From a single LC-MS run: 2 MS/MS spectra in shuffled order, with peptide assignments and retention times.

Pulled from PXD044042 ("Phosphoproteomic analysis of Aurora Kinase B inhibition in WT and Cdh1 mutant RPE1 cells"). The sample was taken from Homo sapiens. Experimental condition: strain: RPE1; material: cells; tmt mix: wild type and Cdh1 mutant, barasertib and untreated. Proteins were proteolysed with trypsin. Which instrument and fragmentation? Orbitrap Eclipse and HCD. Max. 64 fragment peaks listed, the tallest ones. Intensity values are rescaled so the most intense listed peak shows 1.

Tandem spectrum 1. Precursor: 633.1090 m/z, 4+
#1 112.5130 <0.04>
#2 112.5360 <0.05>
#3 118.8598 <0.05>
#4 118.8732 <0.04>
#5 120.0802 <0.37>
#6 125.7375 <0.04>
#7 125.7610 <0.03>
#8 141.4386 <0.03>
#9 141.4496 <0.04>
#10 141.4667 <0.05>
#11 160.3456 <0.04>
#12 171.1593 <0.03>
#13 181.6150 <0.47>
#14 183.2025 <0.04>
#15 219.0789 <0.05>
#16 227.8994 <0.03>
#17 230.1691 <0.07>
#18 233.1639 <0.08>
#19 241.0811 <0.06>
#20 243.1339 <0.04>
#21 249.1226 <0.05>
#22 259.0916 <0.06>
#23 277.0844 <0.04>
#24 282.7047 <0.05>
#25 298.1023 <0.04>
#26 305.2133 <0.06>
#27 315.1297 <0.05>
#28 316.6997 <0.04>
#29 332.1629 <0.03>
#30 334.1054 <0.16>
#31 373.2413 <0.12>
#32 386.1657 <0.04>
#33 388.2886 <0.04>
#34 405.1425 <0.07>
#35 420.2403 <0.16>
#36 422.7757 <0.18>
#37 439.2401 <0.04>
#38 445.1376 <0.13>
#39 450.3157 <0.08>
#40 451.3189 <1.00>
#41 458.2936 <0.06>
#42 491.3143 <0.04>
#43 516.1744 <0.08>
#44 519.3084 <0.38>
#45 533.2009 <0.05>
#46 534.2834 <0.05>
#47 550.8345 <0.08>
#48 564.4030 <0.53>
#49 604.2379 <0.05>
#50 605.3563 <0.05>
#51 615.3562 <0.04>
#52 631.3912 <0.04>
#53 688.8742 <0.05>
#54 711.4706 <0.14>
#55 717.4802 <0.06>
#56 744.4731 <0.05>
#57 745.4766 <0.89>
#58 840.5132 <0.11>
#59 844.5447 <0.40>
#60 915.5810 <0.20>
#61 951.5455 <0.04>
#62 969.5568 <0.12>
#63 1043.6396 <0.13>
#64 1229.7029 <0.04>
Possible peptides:
#1 (+304.21)-DVLLVAQGEM(+15.99)ALEEFLK(+304.21) [secure, 99%]
Ion assignments: immonium F at 120.08; int(M(+15.99)A) at 219.08; int(EE-H2O) at 241.08; int(LE) at 243.13; int(EE) at 259.09; int(EM(+15.99)) at 277.08; y2^2 at 282.70; intact tag at 305.21; int(QGE) at 315.13; int(M(+15.99)AL) at 332.16; int(GEM(+15.99)) at 334.11; int(AQGE) at 386.17; int(GEM(+15.99)A) at 405.14; b1 at 420.24; y1 at 451.32; a2 at 491.31; b2 at 519.31; y2 at 564.40; y3 at 711.47; a4 at 717.48; b4 at 745.48; y4 at 840.51; b5 at 844.54; b6 at 915.58; y5-H2O at 951.55; y5 at 969.56; b7 at 1043.64; b9 at 1229.70
RT (min): 143.7

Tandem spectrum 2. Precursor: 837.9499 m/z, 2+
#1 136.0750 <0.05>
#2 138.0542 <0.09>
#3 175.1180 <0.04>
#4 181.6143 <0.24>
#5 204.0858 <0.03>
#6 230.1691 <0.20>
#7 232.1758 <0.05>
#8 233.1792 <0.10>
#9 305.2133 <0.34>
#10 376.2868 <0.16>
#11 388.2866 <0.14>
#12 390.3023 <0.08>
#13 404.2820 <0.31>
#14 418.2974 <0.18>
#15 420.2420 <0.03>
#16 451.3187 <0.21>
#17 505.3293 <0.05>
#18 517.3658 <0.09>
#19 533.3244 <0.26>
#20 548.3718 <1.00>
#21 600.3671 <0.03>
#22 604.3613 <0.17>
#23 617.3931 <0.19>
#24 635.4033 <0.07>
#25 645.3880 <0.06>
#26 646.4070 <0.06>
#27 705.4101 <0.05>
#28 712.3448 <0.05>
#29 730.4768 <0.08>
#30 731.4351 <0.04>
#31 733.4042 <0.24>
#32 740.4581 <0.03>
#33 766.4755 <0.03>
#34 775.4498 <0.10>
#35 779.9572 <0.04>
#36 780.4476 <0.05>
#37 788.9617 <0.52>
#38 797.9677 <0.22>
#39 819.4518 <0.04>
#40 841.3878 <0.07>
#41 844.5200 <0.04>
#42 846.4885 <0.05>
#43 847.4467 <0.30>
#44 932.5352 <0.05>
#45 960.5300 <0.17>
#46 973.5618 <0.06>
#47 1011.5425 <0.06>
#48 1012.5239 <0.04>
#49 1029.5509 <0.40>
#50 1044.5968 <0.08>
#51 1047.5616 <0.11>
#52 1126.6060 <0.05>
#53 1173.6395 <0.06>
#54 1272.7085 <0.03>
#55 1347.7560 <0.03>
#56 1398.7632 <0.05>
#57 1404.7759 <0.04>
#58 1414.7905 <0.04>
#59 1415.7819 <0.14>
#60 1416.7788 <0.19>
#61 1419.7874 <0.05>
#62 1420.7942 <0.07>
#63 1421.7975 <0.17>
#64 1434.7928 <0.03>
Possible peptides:
#1 (+304.21)-VEAENIS(+79.97)PK(+304.21) [secure, 99%]
Ion assignments: intact tag at 305.21; a1 at 376.29; b1 at 404.28; y1 at 451.32; a2 at 505.33; b2 at 533.32; y2 at 548.37; b3 at 604.36; y3-H3PO4 at 617.39; a4 at 705.41; y4-H3PO4 at 730.48; b4 at 733.40; prec-H3PO4^2 at 788.96; a5 at 819.45; y5-H3PO4 at 844.52; b5 at 847.45; a6 at 932.54; b6 at 960.53; y6-H3PO4 at 973.56; b7-H3PO4 at 1029.55; y7-H3PO4 at 1044.60; b8-H3PO4 at 1126.61; y8-H3PO4 at 1173.64
RT (min): 31.1